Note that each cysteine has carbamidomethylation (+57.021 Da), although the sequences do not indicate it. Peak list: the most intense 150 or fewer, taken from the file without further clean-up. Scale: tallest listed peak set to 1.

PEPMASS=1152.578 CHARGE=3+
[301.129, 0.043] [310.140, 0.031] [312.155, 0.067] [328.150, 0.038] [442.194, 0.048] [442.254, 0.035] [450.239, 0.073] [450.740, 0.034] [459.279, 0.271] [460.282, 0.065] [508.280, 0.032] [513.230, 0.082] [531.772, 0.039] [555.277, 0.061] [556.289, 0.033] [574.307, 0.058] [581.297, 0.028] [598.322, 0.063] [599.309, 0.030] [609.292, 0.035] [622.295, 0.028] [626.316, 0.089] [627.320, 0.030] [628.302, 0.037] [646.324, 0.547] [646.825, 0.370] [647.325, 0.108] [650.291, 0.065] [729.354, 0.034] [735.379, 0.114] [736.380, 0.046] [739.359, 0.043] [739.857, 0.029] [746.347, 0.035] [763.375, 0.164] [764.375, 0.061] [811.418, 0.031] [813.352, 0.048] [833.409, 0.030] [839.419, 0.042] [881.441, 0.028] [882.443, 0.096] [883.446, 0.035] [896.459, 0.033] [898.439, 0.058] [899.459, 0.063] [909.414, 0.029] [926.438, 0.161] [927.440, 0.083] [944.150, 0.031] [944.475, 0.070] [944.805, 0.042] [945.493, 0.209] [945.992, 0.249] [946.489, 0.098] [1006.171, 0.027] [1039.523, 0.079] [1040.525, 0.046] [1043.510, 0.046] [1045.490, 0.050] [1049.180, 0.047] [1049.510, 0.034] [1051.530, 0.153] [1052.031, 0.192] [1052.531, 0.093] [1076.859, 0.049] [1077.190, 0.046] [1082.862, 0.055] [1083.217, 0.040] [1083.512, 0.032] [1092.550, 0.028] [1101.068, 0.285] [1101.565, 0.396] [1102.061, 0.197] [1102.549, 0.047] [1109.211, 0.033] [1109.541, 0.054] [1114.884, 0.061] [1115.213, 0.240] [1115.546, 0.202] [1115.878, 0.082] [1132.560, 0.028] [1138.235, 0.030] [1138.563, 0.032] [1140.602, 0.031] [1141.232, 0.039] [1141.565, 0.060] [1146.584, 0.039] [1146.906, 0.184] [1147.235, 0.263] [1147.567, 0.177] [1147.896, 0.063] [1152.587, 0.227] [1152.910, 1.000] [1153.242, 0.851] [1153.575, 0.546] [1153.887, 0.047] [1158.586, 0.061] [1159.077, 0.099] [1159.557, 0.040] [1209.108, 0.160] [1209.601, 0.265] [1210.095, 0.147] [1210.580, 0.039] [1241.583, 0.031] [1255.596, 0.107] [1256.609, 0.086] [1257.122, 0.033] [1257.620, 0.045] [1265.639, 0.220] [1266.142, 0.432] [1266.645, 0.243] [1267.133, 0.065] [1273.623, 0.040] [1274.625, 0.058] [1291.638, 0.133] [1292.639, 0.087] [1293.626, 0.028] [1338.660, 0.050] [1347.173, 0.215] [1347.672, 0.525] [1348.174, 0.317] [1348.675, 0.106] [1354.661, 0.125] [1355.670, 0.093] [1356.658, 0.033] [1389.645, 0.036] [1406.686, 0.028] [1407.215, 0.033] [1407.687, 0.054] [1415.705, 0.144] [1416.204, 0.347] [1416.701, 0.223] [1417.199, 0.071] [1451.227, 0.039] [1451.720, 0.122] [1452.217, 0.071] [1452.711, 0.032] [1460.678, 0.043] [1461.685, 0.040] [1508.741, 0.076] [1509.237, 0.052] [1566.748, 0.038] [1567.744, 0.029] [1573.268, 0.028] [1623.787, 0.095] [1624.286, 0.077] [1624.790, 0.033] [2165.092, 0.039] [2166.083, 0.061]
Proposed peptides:
1. LPTENAHYLTDVPDVLTVADTQYPVEDQRR (near certain, 99%)
Modified residues: none; Chemical formula: C151H235N41O52; Calculated monoisotopic mass: 3454.7005 Da; Matched intensity: 67%; Bond coverage: 19 of 29; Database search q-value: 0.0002; Taxon: Caenorhabditis elegans; Precursor neutral mass: 3454.712 Da; Order not shown by the fragments: P2-N5, T17-V18, A19-D20, T21-Q22, P24-E26, Q28-R30
Peak identities: y10^2 646.324, y23^2 isotope 1347.672, y22^2 isotope 1266.142, y19^2 isotope 1101.565, y10^2 isotope 646.825, y24^2 isotope 1416.204, y23^2 2nd isotope 1348.174, y19^2 1101.068, y3 459.279, y21^2 isotope 1209.601, prec-17^3 isotope 1147.235, y16^2 isotope 945.992, y22^2 2nd isotope 1266.645, y24^2 2nd isotope 1416.701, y22^2 1265.639, y23^2 1347.173, y16^2 945.493, y19^2 2nd isotope 1102.061, y18^2 isotope 1052.031, prec-17^3 1146.906, prec-17^3 2nd isotope 1147.567, b7 763.375, b8 926.438, y21^2 1209.108, y18^2 1051.530, y21^2 2nd isotope 1210.095, y24^2 1415.705, y10 1291.638, b12 1354.661, b13 1451.720, a7 735.379, y10^2 2nd isotope 647.325, b11 1255.596, y23^2 3rd isotope 1348.675, y16^2 2nd isotope 946.489, y7-17 882.443, y18^2 2nd isotope 1052.531, b12 isotope 1355.670, b6 626.316, y10 isotope 1292.639, b11 isotope 1256.609, b8 isotope 927.440, int(PTENA) 513.230, b9 1039.523, y7^2 450.239, y24^2 3rd isotope 1417.199, int(DVP) 312.155, y3 isotope 460.282, int(PTENAH) 650.291, a6 598.322, prec-17^3 3rd isotope 1147.896, b7 isotope 764.375, b20 isotope 2166.083, b5 555.277, y20^2 1158.586, y29^3 1114.884, y4 574.307, a8 898.439, y10-17 1274.625, y23-17^2 1338.660, int(PTEN) 442.194, b9 isotope 1040.525, a7 isotope 736.380, b11 2nd isotope 1257.620, y12-17 1460.678, y12^2 739.359, int(HY) 301.129, y14^2 839.419, y10-18 1273.623, y12-17 isotope 1461.685, prec-18^3 1146.584, b20 2165.092, y8^2 531.772, y25^2 1451.227, int(PTE) 328.150, b14 1566.748, b11^2 628.302, y11-17 1389.645, b6-17 609.292, b7-17 746.347, y3-17 442.254, y7-17 isotope 883.446, y7^2 isotope 450.740, y4-18 556.289, b13 isotope 1452.711, int(PTE-18) 310.140, b6 isotope 627.320, b15^2 833.409, b8-17 909.414, y12^2 isotope 739.857, b14 isotope 1567.744, b16-17^2 881.441, y19-17^2 1092.550

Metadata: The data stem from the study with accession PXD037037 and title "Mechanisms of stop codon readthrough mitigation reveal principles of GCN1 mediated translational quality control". The study's record names Caenorhabditis elegans and Homo sapiens. Digested with trypsin. Spectra from Q Exactive HF, fragmentation method HCD.